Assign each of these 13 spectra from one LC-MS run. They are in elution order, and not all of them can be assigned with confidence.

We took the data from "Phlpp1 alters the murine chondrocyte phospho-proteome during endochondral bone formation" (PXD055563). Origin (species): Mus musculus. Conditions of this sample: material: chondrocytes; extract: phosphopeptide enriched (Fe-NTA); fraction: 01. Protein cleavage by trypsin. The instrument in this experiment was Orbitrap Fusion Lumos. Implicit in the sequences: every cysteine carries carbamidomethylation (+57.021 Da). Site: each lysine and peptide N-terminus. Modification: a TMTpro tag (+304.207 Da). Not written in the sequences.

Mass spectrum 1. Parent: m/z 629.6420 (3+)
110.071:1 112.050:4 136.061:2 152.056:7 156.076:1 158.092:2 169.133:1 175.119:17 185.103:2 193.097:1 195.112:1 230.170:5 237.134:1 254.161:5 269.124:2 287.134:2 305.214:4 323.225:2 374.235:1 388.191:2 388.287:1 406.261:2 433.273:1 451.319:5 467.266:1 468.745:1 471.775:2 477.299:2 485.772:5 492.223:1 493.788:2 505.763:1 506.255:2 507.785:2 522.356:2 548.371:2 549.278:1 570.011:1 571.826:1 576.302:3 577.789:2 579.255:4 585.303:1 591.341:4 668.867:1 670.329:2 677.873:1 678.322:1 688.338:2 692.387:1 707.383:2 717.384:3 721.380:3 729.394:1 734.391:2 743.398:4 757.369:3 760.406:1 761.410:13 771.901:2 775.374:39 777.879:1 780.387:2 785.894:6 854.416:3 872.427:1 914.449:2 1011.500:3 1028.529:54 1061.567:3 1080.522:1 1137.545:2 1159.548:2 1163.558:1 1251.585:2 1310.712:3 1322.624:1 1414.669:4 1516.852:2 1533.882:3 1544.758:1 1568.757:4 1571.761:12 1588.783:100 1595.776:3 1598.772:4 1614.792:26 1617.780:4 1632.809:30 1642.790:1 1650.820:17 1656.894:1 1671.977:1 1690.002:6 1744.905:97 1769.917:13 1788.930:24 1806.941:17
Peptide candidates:
* TANTS[+79.9663]PRPVSGMER - 0.99
Peaks accounted for: y9 1028.529 | y7 775.374 | y1 175.119 | b5-H3PO4 761.410 | y5 579.255 | b3 591.341 | b12-H3PO4^2+ 743.398 | intact tag 305.214 | y7-H2O 757.369 | y9-NH3 1011.500 | b1 406.261 | b2 477.299 | b7-H3PO4^2+ 507.785 | y7^2+ 388.191 | y1-NH3 158.092 | y9-NH3^2+ 506.255 | y8-NH3 914.449 | y2-NH3 287.134 | y6 678.322 | y10-H3PO4^2+ 549.278 | y4 492.223 | y9-H2O^2+ 505.763 | b11-H3PO4^2+ 677.873 | b4 692.387

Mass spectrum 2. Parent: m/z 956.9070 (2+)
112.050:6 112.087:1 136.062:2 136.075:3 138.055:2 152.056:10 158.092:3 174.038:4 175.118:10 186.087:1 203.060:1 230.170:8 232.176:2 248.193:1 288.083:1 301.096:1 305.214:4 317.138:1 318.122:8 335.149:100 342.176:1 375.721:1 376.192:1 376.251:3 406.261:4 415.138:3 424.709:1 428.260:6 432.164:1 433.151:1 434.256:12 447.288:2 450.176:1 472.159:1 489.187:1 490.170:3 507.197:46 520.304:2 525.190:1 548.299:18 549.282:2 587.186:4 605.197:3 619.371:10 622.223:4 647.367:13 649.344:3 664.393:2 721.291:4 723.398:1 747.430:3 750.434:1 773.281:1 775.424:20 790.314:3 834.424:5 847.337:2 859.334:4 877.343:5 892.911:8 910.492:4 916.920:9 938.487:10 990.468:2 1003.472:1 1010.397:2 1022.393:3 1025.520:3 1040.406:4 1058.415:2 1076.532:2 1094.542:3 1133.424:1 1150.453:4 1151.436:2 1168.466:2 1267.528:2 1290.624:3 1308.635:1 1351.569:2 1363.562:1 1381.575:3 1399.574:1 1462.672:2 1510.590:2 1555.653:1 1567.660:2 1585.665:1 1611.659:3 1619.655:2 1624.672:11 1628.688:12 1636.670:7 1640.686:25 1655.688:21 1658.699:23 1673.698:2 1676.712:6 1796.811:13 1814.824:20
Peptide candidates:
* ENVQYSS[+79.9663]VN[+0.9840]GDCR - 0.90
Peaks accounted for: y2 335.149 | y4 507.197 | b4 775.424 | b2 548.299 | b3 647.367 | b1 434.256 | y1 175.118 | b5 938.487 | a3 619.371 | y2-NH3 318.122 | y8-H3PO4 877.343 | y5 622.223 | a5 910.492 | intact tag 305.214 | a1 406.261 | y6 721.291 | y9-H3PO4 1040.406 | a4 747.430 | y5-NH3 605.197 | Y immonium 136.075 | y4-NH3 490.170 | b6 1025.520 | y7-H3PO4 790.314 | y12-H3PO4 1381.575 | b7-H3PO4 1094.542 | y1-NH3 158.092 | a2 520.304 | y11-H3PO4 1267.528 | y10-H3PO4 1168.466 | int. N[+0.9840]GD 288.083 | y3 450.176 | y3-H2O 432.164 | R-NH3 immonium 112.087 | y2-H2O 317.138 | y4-H2O 489.187 | y3-NH3 433.151 | b9-H3PO4 1308.635 | int. NVQ 342.176

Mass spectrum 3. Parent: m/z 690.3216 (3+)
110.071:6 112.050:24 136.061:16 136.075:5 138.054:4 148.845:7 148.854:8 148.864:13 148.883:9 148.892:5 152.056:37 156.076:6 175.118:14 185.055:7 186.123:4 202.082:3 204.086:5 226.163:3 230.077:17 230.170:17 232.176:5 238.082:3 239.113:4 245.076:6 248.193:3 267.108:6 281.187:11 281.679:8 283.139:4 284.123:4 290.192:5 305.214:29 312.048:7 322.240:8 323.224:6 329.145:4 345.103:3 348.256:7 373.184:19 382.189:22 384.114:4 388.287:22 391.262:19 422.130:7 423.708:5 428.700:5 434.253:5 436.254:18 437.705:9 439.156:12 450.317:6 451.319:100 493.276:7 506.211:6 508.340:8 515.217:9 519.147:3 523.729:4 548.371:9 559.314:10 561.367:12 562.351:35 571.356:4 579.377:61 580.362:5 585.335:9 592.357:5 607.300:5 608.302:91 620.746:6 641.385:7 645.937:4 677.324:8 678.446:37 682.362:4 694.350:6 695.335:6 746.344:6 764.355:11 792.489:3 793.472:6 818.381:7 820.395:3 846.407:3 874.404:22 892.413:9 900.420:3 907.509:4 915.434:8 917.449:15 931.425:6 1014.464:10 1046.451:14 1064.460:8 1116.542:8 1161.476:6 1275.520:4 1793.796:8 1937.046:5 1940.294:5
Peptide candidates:
* MGDSS[+79.9663]QGDNN[+0.9840]VQK - 0.70
* MGDSS[+79.9663]QGDN[+0.9840]NVQK - 0.20
Peaks accounted for (best match): y1 451.319 | b3 608.302 | y2 579.377 | y3 678.446 | y2-NH3 562.351 | intact tag 305.214 | b1 436.254 | y2-H2O 561.367 | b5-H3PO4 764.355 | b6-H3PO4 892.413 | y2-NH3^2+ 281.679 | b8-H3PO4 1064.460 | b4-H2O 677.324 | b2 493.276 | b4 695.335 | y4 793.472 | y2^2+ 290.192 | y5 907.509 | int. NN[+0.9840]V 329.145 | int. DNN[+0.9840] 345.103 | y1^2+ 226.163

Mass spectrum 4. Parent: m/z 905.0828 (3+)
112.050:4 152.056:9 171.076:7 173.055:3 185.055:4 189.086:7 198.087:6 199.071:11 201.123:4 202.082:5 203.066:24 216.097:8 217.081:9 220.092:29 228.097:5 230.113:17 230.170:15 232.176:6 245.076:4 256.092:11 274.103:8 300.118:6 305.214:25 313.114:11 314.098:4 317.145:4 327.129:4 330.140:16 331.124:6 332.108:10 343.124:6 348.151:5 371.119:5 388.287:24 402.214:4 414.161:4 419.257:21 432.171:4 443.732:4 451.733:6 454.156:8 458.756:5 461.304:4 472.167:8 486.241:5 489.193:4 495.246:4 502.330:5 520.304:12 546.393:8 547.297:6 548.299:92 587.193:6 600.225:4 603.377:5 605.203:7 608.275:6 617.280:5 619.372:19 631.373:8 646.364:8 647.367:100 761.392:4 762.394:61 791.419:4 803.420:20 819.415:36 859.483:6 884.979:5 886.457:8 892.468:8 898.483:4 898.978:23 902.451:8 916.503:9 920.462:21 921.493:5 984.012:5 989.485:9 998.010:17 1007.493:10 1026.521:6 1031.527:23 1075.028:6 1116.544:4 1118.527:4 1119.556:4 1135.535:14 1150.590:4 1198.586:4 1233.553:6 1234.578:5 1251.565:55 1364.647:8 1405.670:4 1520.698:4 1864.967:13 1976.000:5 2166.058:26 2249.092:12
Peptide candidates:
* NEVN[+0.9840]GTSEDIKS[+79.9663]EGDTQSN - 0.90
Peaks accounted for: b3 647.367 | b2 548.299 | b4 762.394 | b9 1251.565 | b5 819.415 | y2 220.092 | intact tag 305.214 | y2-NH3 203.066 | b11^2+ 898.978 | b6 920.462 | b1 419.257 | a3 619.372 | int. TQ 230.113 | b13-H3PO4^2+ 998.010 | y3-H2O 330.140 | a2 520.304 | int. N[+0.9840]GT-H2O 256.092 | int. SE-H2O 199.071 | int. SED 332.108 | b7 1007.493 | b7-H2O 989.485 | int. SE 217.081 | int. N[+0.9840]GT 274.103 | a6 892.468 | int. QS 216.097 | b6-H2O 902.451 | b10 1364.647 | int. IK 546.393 | int. TS-H2O 171.076 | int. TS 189.086 | b9-H2O 1233.553 | b14-H3PO4^2+ 1026.521 | int. QS-H2O 198.087 | y3-NH3 331.124 | y3 348.151 | y2-H2O 202.082 | y4-NH3 432.171 | b17-H3PO4^2+ 1198.586 | int. TQS 317.145 | a5 791.419 | int. ED 245.076 | b8-H2O 1118.527 | int. SED-H2O 314.098 | int. N[+0.9840]G 173.055

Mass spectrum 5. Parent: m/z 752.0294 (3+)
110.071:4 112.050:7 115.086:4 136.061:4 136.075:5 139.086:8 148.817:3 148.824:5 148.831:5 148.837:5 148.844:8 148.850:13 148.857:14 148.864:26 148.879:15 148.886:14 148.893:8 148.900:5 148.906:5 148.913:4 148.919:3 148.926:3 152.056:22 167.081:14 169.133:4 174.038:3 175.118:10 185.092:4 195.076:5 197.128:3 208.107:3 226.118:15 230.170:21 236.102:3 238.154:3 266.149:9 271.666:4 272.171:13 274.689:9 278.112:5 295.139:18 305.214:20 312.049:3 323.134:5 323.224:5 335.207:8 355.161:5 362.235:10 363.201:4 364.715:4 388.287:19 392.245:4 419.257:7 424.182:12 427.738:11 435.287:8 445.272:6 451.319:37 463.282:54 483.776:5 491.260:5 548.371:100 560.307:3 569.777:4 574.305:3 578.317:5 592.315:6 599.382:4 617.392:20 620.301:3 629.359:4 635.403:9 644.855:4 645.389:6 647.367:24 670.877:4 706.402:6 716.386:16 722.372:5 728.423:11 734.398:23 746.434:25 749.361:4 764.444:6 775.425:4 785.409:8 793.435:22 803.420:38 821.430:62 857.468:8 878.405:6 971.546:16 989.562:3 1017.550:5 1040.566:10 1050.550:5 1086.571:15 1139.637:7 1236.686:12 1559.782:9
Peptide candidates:
* GTPSSSPVS[+79.9663]PQES[+79.9663]PK selected as M+1 - 0.99
Peaks accounted for: y2 548.371 | b6 821.430 | b2 463.282 | b6-H2O 803.420 | y1 451.319 | y4-H3PO4 746.434 | b4 647.367 | b5 734.398 | a6 793.435 | intact tag 305.214 | y3-H3PO4 617.392 | b5-H2O 716.386 | y6-H3PO4 971.546 | int. PQ 226.118 | b9-H3PO4 1086.571 | int. PS-H2O 167.081 | b1 362.235 | y2^2+ 274.689 | a2 435.287 | b2-H2O 445.272 | a5 706.402 | b8 1017.550 | int. PQE 355.161 | b4-H2O 629.359 | int. PV-CO 169.133 | int. PS 185.092 | y7-H3PO4^2+ 569.777 | int. PV 197.128 | a8 989.562

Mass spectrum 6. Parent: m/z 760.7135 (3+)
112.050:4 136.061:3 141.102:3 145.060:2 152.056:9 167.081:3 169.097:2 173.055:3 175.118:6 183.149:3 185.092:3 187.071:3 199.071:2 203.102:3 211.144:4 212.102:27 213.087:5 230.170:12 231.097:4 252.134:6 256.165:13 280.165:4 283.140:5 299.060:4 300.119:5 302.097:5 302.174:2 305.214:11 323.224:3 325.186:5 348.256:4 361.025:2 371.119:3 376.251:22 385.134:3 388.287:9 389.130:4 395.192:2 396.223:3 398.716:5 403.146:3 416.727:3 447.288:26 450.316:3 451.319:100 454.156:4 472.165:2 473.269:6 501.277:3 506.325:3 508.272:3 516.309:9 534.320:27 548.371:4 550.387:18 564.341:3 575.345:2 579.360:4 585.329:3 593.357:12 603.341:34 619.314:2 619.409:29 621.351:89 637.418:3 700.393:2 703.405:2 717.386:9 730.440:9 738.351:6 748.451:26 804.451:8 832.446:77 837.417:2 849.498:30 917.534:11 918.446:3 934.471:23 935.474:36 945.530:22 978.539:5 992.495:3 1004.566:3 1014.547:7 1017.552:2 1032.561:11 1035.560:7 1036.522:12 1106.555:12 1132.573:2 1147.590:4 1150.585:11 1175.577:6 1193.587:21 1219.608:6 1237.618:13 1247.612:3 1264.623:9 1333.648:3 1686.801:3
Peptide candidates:
* AASSPNLSN[+0.9840]GETES[+79.9663]VK - 0.90
Peaks accounted for: y1 451.319 | b4 621.351 | b6 832.446 | b4-H2O 603.341 | y5-H3PO4 849.498 | y3-H3PO4 619.409 | b3 534.320 | int. PN 212.102 | y4-H3PO4 748.451 | b2 447.288 | b7 945.530 | b1 376.251 | y2 550.387 | y9-H3PO4 1237.618 | a4 593.357 | intact tag 305.214 | a7 917.534 | y8-H3PO4 1150.585 | b8 1032.561 | b3-H2O 516.309 | y3 717.386 | a6 804.451 | b8-H2O 1014.547 | y7-H3PO4 1035.560 | y6-H3PO4 978.539 | int. ET-H2O 213.087 | int. PNL 325.186 | int. N[+0.9840]GE 302.097 | a1 348.256 | int. SN[+0.9840]GE 389.130 | int. ET 231.097 | b9 1147.590 | int. SP 185.092 | b11 1333.648 | int. ET-CO 203.102 | a8 1004.566 | int. GE 187.071 | int. SP-H2O 167.081 | int. N[+0.9840]G 173.055 | int. N[+0.9840]GET 403.146 | a3 506.325 | y9-H3PO4^2+ 619.314 | int. N[+0.9840]G-CO 145.060 | b5-H2O 700.393

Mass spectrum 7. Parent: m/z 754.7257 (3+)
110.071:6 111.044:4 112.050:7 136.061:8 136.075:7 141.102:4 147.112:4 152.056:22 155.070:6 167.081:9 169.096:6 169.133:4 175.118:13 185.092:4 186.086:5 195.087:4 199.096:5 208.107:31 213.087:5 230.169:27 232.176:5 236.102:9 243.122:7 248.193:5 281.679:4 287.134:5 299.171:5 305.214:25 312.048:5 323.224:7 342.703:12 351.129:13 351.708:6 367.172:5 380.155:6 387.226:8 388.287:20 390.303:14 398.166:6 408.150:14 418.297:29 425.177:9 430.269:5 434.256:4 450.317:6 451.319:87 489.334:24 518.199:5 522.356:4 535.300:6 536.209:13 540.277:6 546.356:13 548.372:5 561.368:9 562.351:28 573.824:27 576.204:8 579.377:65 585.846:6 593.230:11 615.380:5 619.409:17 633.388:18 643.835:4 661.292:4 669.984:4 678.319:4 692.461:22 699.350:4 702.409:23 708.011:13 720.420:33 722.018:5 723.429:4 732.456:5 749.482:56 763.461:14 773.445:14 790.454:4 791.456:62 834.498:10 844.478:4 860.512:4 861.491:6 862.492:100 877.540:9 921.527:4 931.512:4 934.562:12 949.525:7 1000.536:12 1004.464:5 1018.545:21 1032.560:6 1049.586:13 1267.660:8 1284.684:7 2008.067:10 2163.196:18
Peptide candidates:
* LAGSSAASS[+79.9663]PN[+0.9840]GQGLQK - 0.90
Peaks accounted for: b7 862.492 | y1 451.319 | y2 579.377 | b6 791.456 | y4 749.482 | b5 720.420 | b1 418.297 | y2-NH3 562.351 | y8^2+ 573.824 | intact tag 305.214 | b2 489.334 | b5-H2O 702.409 | y3 692.461 | b9-H3PO4 1018.545 | b4 633.388 | b6-H2O 773.445 | a6 763.461 | a1 390.303 | y7 1049.586 | b3 546.356 | y6 934.562 | a7 834.498 | y5 877.540 | y2-H2O 561.368 | b8 949.525 | int. PN[+0.9840]GQ 398.166 | y7-NH3 1032.560 | int. QGL 299.171 | int. GQ 186.086 | b4-H2O 615.380 | int. PN[+0.9840] 213.087 | y4-NH3 732.456 | y5-NH3 860.512 | a8 921.527 | b8-H2O 931.512 | b7-H2O 844.478 | y2-NH3^2+ 281.679 | int. PN[+0.9840]-CO 185.092

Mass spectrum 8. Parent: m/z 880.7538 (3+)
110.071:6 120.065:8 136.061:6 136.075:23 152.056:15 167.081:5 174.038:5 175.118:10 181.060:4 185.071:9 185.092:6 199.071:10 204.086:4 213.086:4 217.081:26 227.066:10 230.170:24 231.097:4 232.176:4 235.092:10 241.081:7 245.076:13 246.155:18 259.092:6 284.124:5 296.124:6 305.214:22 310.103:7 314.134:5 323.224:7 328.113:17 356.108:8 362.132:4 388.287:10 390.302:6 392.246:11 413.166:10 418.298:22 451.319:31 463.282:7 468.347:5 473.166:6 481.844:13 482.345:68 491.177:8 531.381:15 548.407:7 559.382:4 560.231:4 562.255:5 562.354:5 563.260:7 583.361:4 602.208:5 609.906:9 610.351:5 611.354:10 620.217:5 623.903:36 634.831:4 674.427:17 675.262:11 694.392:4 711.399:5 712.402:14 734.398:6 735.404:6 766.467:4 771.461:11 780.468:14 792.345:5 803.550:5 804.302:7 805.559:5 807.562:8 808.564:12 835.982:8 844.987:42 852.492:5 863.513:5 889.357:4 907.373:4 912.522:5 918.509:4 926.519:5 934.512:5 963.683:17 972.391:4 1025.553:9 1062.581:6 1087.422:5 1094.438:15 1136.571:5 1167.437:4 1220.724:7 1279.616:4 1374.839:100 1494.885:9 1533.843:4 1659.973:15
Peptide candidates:
* LLKPGEEPSEYT[+79.9663]DEEDT - 0.90
* LLKPGEEPS[+79.9663]EYTDEEDT - 0.10
Too few site-determining ions to place the modification firmly.
Peaks accounted for (best match): b3^2+ 482.345 | b10^2+ 844.987 | b6^2+ 623.903 | y2-H2O 217.081 | Y immonium 136.075 | intact tag 305.214 | b1 418.298 | b3 963.683 | b2 531.381 | b9^2+ 780.468 | b9-H2O^2+ 771.461 | int. PGEE 413.166 | y2 235.092 | b13-H3PO4^2+ 1025.553 | b10-H2O^2+ 835.982 | y1 120.065 | a1 390.302 | int. EPS-H2O 296.124 | b11^2+ 926.519 | int. PGE 284.124 | int. EPS 314.134 | y10-H3PO4 1167.437 | b5^2+ 559.382

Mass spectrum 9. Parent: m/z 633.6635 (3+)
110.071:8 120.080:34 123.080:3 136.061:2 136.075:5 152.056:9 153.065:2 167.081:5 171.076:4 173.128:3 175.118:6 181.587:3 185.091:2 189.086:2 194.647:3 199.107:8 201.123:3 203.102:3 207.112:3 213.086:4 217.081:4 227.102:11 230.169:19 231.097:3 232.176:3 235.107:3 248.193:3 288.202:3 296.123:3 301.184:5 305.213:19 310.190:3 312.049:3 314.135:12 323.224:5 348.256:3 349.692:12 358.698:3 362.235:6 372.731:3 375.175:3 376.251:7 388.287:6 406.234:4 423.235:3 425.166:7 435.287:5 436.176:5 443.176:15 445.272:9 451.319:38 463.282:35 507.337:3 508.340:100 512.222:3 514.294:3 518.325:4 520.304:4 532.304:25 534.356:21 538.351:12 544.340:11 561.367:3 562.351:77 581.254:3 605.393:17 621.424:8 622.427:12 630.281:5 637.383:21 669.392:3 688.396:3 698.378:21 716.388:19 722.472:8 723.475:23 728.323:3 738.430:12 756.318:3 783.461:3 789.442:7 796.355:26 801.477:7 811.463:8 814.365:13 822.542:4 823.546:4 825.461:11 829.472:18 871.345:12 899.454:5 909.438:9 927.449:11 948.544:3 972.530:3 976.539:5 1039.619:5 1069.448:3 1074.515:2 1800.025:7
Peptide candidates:
* ASS[+79.9663]PSLFSTEGK - 0.98
Peaks accounted for: y2 508.340 | y1 451.319 | b2 463.282 | F immonium 120.080 | b5-H2O 796.355 | b3-H3PO4 532.304 | y3 637.383 | b5-H3PO4 716.388 | intact tag 305.213 | b6-H3PO4 829.472 | b5 814.365 | y4 738.430 | y5 825.461 | b6 927.449 | b6-H2O 909.438 | b2-H2O 445.272 | b1 376.251 | b7-H3PO4 976.539 | b3 630.281 | a6 899.454 | a2 435.287 | int. PS-H2O 167.081 | int. ST-H2O 171.076 | int. TE-H2O 213.086 | int. SL-CO 173.128 | int. FS 235.107 | y6 972.530 | a1 348.256 | y3-H2O^2+ 310.190 | int. FS-CO 207.112 | int. TE-CO 203.102 | int. TE 231.097 | int. SL 201.123 | b7 1074.515 | int. PS 185.091 | int. ST 189.086

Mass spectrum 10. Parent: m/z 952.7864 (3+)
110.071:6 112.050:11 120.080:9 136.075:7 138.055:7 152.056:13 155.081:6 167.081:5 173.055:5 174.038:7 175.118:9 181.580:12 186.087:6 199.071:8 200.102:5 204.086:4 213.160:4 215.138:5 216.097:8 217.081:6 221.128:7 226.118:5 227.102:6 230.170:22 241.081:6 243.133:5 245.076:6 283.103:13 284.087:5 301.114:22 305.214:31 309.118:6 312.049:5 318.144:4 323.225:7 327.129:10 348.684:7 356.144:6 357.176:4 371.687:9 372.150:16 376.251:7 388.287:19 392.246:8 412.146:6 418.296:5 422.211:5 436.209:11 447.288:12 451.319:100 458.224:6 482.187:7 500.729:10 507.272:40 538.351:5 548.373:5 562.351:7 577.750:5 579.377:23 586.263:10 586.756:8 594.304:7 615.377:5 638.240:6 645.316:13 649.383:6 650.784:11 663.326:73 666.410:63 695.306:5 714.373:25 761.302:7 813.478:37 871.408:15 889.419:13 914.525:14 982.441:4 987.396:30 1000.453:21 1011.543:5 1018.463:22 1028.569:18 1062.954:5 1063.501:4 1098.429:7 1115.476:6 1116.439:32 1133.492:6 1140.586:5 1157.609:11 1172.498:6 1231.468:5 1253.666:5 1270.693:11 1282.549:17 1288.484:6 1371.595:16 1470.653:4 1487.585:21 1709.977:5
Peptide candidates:
* SDSS[+79.9663]PEEN[+0.9840]GQAVLENTFSQK - 0.90
Peaks accounted for: y1 451.319 | b4-H3PO4 663.326 | y3 666.410 | b2 507.272 | y4 813.478 | b7 1116.439 | intact tag 305.214 | b6 987.396 | y2 579.377 | b7-H3PO4 1018.463 | int. N[+0.9840]GQ 301.114 | b11 1487.585 | y6 1028.569 | int. N[+0.9840]GQA 372.150 | y5 914.525 | b6-H3PO4 889.419 | y7 1157.609 | y8 1270.693 | F immonium 120.080 | int. NT 216.097 | b1 392.246 | y2-NH3 562.351 | b3 594.304 | b4 761.302 | b7-H2O 1098.429 | b8-H3PO4 1133.492 | int. EN[+0.9840] 245.076 | y3-NH3 649.383 | int. LENT 458.224 | int. PEE 356.144 | b9 1288.484 | int. GQ 186.087 | int. EN[+0.9840]-CO 217.081 | int. PE 227.102 | int. LE 243.133 | y6-NH3 1011.543 | b8 1231.468 | int. N[+0.9840]G 173.055 | int. QA 200.102 | y7-NH3 1140.586 | y8-NH3 1253.666 | int. LE-CO 215.138 | int. VL 213.160 | int. LEN 357.176

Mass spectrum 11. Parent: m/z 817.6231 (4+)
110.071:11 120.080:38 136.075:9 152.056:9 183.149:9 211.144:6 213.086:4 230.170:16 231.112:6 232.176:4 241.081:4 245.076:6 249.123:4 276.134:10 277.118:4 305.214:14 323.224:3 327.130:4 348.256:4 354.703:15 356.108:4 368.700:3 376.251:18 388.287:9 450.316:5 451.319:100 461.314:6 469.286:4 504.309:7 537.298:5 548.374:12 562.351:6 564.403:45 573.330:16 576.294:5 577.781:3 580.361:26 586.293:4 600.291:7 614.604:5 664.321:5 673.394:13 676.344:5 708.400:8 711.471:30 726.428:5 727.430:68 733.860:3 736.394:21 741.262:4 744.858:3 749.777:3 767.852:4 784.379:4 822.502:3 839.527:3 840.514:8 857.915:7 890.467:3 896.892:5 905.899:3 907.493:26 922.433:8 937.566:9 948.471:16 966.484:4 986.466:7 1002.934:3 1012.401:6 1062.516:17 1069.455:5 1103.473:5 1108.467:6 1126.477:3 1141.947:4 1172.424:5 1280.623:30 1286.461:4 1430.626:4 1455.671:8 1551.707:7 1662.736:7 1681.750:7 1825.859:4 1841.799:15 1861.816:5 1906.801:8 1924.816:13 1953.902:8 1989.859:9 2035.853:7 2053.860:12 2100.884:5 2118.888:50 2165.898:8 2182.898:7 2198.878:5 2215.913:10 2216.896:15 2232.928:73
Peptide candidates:
* RPDYAPM[+15.9949]ESS[+79.9663]DEEDEEFQFIK selected as M+1 - 0.50
* RPDYAPM[+15.9949]ES[+79.9663]SDEEDEEFQFIK selected as M+1 - 0.45
Too few site-determining ions to place the modification firmly.
Peaks accounted for (best match): y1 451.319 | y2 564.403 | F immonium 120.080 | b8 1280.623 | y3 711.471 | b5 907.493 | intact tag 305.214 | b14-H3PO4 1924.816 | b3 673.394 | b15-H3PO4 2053.860 | Y immonium 136.075 | b16-H3PO4 2182.898 | y11-H2O^2+ 857.915 | b11-H3PO4 1551.707 | b1 461.314 | b7^2+ 576.294 | b5-NH3 890.467 | y4 839.527 | y4-NH3 822.502

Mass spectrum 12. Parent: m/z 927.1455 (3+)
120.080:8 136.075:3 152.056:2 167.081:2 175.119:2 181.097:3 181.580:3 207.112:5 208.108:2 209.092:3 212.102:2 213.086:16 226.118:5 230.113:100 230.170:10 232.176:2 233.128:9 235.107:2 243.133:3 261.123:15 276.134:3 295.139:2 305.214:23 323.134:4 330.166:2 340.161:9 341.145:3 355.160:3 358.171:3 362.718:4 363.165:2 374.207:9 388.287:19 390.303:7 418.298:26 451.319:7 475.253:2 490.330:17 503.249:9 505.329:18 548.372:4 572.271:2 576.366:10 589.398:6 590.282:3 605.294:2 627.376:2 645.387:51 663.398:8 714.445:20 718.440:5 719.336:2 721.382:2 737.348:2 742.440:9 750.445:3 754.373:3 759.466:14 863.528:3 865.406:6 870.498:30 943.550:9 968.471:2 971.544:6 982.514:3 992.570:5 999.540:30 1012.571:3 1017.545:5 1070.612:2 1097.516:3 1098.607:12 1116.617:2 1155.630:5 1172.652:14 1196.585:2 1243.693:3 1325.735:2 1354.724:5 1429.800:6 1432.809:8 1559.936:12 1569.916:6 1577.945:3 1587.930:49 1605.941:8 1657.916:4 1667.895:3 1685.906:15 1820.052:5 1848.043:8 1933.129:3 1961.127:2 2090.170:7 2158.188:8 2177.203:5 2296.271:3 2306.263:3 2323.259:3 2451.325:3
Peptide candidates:
* LSAS[+79.9663]PQEVGKPYLESFQPN - 0.99
Peaks accounted for: y2 230.113 | b4-H3PO4 645.387 | b10-H3PO4 1587.930 | b6-H3PO4 870.498 | b7-H3PO4 999.540 | b1 418.298 | intact tag 305.214 | b2 505.329 | int. GK 490.330 | y2-NH3 213.086 | int. PY 261.123 | b10 1685.906 | b8-H3PO4 1098.607 | b3 576.366 | int. PQEVGK 943.550 | y3-H2O 340.161 | int. PY-CO 233.128 | b5-H3PO4 742.440 | int. PYL 374.207 | int. PYLE 503.249 | b12-H3PO4 1848.043 | F immonium 120.080 | a1 390.303 | b14-H3PO4 2090.170 | int. VGK 589.398 | b9-H3PO4 1155.630 | int. EVGK 718.440 | b15-H3PO4 2177.203 | int. SF-CO 207.112 | int. PQ 226.118 | a3 548.372 | a10 1657.916 | b7 1097.516 | y3-NH3 341.145 | Y immonium 136.075 | int. PQE 355.160 | b10-H2O 1667.895 | int. PYLES 590.282 | int. LE 243.133 | int. GKPY 750.445 | int. FQ 276.134 | y3 358.171 | b13-H3PO4 1961.127 | int. PYLESF 737.348 | int. SF 235.107 | b8 1196.585 | int. SFQ 363.165 | int. LES 330.166 | y2-H2O 212.102 | b6 968.471

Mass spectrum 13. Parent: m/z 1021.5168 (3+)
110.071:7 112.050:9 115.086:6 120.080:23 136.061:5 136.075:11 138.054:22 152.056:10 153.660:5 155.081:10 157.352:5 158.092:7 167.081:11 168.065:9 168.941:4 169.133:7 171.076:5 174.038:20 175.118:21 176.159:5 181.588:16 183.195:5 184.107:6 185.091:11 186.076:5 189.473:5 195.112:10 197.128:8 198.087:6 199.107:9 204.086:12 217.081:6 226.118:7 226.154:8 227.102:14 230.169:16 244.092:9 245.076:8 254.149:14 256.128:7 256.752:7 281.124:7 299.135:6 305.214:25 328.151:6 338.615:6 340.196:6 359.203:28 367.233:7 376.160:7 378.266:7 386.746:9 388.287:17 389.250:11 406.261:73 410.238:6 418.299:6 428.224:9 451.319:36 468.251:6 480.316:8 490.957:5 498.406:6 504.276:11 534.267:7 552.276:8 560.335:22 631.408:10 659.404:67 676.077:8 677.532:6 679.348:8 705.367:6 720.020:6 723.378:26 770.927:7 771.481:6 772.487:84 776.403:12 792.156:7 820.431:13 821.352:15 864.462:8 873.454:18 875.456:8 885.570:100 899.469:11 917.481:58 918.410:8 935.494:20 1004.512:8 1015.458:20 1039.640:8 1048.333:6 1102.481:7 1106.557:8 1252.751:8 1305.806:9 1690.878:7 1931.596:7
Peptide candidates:
* TPGVLLPGVGGPSAFGM[+15.9949]TSPPPPTS[+79.9663]PSR selected as M+1 - 0.98
Peaks accounted for: b6 885.570 | b5 772.487 | b1 406.261 | b4 659.404 | y9-H3PO4 917.481 | y3 359.203 | y7-H3PO4 723.378 | intact tag 305.214 | F immonium 120.080 | b3 560.335 | y1 175.118 | y9 1015.458 | y7 821.352 | int. PGV 254.149 | y8-H3PO4 820.431 | int. PS 185.091 | int. PS-H2O 167.081 | int. PG 155.081 | int. PP 195.112 | a4 631.408 | int. PT 199.107 | y4-H3PO4 428.224 | b11 1252.751 | y8 918.410 | int. PGVLL 480.316 | y10-H3PO4 1004.512 | b8 1039.640 | int. PGVL 367.233 | y1-NH3 158.092 | a1 378.266 | y10 1102.481 | int. PSA 256.128 | int. GGPS 299.135